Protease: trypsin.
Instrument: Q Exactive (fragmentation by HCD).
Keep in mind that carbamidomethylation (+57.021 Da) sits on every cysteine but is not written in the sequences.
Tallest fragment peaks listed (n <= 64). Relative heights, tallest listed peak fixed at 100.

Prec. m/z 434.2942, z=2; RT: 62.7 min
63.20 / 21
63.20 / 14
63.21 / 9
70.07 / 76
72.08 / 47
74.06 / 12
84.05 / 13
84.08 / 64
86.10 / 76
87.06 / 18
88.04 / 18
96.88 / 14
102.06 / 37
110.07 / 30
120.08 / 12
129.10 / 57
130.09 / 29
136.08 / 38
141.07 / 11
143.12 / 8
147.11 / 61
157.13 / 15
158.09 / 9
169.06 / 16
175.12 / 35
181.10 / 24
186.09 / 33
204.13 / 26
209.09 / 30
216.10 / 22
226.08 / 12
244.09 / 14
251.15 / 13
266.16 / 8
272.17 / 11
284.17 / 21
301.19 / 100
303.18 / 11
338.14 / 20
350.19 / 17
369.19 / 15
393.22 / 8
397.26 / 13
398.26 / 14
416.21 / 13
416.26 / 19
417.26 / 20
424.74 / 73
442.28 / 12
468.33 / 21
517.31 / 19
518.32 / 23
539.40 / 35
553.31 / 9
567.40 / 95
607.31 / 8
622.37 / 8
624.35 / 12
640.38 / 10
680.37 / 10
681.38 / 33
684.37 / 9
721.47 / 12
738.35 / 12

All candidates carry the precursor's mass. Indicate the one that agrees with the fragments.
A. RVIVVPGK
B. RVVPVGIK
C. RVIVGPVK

A, i.e. RVIVVPGK. Counting the matched b and y ions gives 6 for A, 2 for B and 3 for C.

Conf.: 98%
What each peak is: 147.11 = y1 | 204.13 = y2 | 301.19 = y3 | 468.33 = b4 | 567.40 = b5 | 721.47 = b7 | 129.10 = y1-H2O | 130.09 = y1-NH3 | 539.40 = a5 | 70.07 = imm. P | 72.08 = imm. V | 84.08 = imm. K-NH3 | 86.10 = imm. L/I